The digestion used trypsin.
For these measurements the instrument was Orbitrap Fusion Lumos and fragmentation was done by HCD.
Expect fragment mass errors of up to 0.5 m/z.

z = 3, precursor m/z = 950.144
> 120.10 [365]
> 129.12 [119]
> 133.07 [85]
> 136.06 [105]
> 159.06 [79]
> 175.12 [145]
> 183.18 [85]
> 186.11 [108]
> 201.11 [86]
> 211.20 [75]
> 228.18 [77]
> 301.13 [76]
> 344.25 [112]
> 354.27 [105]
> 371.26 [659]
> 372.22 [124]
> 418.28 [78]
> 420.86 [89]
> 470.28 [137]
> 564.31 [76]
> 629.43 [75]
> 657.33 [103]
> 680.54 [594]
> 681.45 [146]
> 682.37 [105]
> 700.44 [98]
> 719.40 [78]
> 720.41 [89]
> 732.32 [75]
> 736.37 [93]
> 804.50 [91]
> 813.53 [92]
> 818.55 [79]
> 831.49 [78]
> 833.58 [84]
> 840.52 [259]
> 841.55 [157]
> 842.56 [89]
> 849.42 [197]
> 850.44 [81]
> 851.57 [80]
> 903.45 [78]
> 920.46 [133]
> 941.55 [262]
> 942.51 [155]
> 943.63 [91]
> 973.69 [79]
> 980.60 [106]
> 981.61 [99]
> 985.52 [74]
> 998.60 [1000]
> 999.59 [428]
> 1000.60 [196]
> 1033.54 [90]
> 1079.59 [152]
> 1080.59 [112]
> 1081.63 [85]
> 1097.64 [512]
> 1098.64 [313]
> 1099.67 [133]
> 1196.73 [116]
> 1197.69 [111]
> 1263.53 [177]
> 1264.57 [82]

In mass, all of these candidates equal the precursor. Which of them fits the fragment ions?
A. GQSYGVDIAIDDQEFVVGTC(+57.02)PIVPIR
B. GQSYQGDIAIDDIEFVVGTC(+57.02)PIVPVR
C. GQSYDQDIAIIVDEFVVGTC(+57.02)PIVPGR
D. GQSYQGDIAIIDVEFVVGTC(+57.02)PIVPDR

B, namely GQSYQGDIAIDDIEFVVGTC(+57.02)PIVPVR. The counts of b and y ions that match are 2 for A, 18 for B, 2 for C and 10 for D.

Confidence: 99%
Annotation: 120.10 immonium F, 136.06 immonium Y, 175.12 y1, 186.11 b2, 354.27 y3-NH3, 371.26 y3, 372.22 y3 isotope, 418.28 b4-H2O, 420.86 y7++, 470.28 y4, 564.31 b5, 680.54 y6, 681.45 y6 isotope, 719.40 b7-NH3, 736.37 b7, 831.49 b8-H2O, 840.52 y7, 841.55 y7 isotope, 849.42 b8, 850.44 b8 isotope, 903.45 b9-NH3, 920.46 b9, 941.55 y8, 942.51 y8 isotope, 980.60 y9-H2O, 998.60 y9, 999.59 y9 isotope, 1033.54 b10, 1079.59 y10-H2O, 1097.64 y10, 1098.64 y10 isotope, 1196.73 y11, 1263.53 b12, 1264.57 b12 isotope